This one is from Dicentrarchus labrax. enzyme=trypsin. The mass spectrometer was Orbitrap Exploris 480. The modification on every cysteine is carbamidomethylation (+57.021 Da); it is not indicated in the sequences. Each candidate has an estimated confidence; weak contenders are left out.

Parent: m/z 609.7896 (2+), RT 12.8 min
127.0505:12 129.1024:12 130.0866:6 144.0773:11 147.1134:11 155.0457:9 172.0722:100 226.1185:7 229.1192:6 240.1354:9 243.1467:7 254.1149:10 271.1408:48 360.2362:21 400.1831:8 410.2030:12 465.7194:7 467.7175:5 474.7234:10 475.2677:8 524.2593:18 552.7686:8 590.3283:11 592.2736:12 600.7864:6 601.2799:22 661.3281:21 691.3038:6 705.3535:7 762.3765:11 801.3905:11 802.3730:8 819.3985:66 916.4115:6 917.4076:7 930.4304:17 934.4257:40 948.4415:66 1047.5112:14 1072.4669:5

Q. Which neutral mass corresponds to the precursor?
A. Result 1217.565 Da; calc: (m/z − 1.00728) × 2.

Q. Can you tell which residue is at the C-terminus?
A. Lysine [K].

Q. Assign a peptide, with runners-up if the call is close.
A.
* GNIDNDDRTAK, probability 0.99

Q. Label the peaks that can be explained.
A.
147.1134 y1
590.3283 y5
705.3535 y6
819.3985 y7
410.2030 y7(2+)
934.4257 y8
467.7175 y8(2+)
1047.5112 y9
524.2593 y9(2+)
172.0722 b2
400.1831 b4
1072.4669 b10
129.1024 y1-H2O
130.0866 y1-NH3
801.3905 y7-H2O
802.3730 y7-NH3
916.4115 y8-H2O
917.4076 y8-NH3
155.0457 b2-NH3
144.0773 a2
600.7864 precursor-H2O(2+)
601.2799 precursor-NH3(2+)
229.1192 internal ID

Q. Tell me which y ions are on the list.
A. y1, y5, y6, y7, y8 and y9.

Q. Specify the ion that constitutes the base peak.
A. The peak at m/z 172.0722 is b2: the first 2 residues (GN), charge 1+.

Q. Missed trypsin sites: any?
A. 1 left uncut: after R8.